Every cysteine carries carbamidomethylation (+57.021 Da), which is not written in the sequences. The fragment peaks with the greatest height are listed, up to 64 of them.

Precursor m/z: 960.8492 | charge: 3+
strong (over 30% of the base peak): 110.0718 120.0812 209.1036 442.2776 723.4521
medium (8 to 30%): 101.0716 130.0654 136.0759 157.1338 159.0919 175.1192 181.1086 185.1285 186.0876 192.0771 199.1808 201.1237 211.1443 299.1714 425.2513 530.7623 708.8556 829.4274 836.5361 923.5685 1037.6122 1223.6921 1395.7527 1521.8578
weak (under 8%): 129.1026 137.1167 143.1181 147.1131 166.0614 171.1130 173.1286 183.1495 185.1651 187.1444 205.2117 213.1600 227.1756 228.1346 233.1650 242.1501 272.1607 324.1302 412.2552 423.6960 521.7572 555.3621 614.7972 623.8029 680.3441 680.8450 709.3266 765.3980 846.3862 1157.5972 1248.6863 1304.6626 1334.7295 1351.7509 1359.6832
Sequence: AHN[+0.9840]GSLQHLTWLGLQWNSLPALPGIR
Certainty: 0.98
Mods: deamidation on N3 | Cleavages seen: 17 of 25 | Residues the ladder does not order: A1-H2, G4-Q7, L9-T10, P20-A21, P23-I25
Peak identities: {"y1": 175.1192, "y4": 442.2776, "y5": 555.3621, "y7": 723.4521, "y8": 836.5361, "y9": 923.5685, "y10": 1037.6122, "y11": 1223.6921, "y12": 1351.7509, "y14": 1521.8578, "b2": 209.1036, "b3": 324.1302, "b7": 709.3266, "b8": 846.3862, "b8²⁺": 423.6960, "b10²⁺": 530.7623, "b11²⁺": 623.8029, "b12": 1359.6832, "b12²⁺": 680.3441, "b13²⁺": 708.8556, "b14²⁺": 765.3980, "b15²⁺": 829.4274, "y4-NH3": 425.2513, "y12-NH3": 1334.7295, "b10-H2O²⁺": 521.7572, "b11-H2O²⁺": 614.7972, "a2": 181.1086, "int LG-CO": 143.1181, "int AL-CO": 157.1338, "int LG": 171.1130, "int SL-CO": 173.1286, "int LP-CO": 183.1495, "int AL": 185.1285, "int SL": 201.1237, "int LP": 211.1443, "int LQ": 242.1501, "int GLQ": 299.1714, "int LGLQ": 412.2552, "Imm-Q": 101.0716, "Imm-H": 110.0718, "Imm-W": 159.0919, "b12²⁺ 13C": 680.8450}

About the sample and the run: The sample material stems from Homo sapiens. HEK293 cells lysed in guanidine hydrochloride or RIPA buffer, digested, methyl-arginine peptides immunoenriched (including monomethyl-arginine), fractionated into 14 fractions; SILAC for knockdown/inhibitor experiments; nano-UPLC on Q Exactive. Recorded for this sample: strain: HEK293; material: cells; method: SILAC labelling; fraction: 13. Method used for fragmentation: HCD.